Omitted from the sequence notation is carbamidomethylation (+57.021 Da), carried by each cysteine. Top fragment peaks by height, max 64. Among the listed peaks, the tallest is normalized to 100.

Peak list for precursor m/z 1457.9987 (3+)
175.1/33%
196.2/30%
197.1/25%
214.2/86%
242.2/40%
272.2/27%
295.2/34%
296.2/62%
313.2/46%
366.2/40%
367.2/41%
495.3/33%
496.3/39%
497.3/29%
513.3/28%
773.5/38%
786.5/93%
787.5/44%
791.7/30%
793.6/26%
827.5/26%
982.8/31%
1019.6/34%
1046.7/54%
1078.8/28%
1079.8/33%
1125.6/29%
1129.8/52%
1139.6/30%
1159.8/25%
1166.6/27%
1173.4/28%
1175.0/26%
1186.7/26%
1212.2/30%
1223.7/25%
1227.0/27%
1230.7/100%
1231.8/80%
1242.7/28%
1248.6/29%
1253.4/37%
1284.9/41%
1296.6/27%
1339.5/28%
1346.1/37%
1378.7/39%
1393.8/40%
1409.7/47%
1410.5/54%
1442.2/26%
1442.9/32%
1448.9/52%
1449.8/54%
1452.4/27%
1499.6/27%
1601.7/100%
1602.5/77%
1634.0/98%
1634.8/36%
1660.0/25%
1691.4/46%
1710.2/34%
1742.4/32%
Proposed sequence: QIAAEYDVTDGPNDQ[+0.9840]GEM[+15.9949]YTRPGILGDAFPSPYPNEEAAR, doubtful; else QIAAEYDVTDGPNDQGEM[+15.9949]YTRPGILGDAFPSPYPN[+0.9840]EEAAR, doubtful; else QIAAEYDVTDGPNDQGEM[+15.9949]YTRPGILGDAFPSPYPNEEAAR picked at isotope +1, doubtful; else QIAAEYDVTDGPN[+0.9840]DQGEM[+15.9949]YTRPGILGDAFPSPYPNEEAAR, doubtful
Neutral mass: 4370.974 Da
Peak identities under the best match:
| m/z | ion |
|---|---|
| 175.1 | y(1) +R |
| 786.5 | y(7) |
| 1046.7 | y(9) +PY |
| 1230.7 | y(11) +PS |
| 1448.9 | y(13) +AF |
| 1129.8 | y(21) 2+ |
| 1284.9 | y(23) 2+ +M[+15.9949]Y |
| 1442.2 | y(26) 2+ +Q[+0.9840]GE |
| 1499.6 | y(27) 2+ +D |
| 1634.0 | y(30) 2+ +GPN |
| 1691.4 | y(31) 2+ +D |
| 242.2 | b(2) +QI |
| 313.2 | b(3) +A |
| 513.3 | b(5) +AE |
| 1186.7 | b(21) 2+ |
| 295.2 | b(3)-H2O |
| 773.5 | b(7)-H2O |
| 1242.7 | b(12)-H2O |
| 214.2 | a(2) |
| 1227.0 | y(34)-H2O 3+ or b(22)-NH3 2+ |
| 1452.4 | parent-H2O 3+ |
| 787.5 | y(7) isotope |
| 1231.8 | y(11) isotope |
| 1449.8 | y(13) isotope |

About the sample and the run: Sample species: Toxoplasma gondii. Protein digestion was performed with trypsin. Acquired on Orbitrap Eclipse. Fragment tolerance: 0.5 m/z.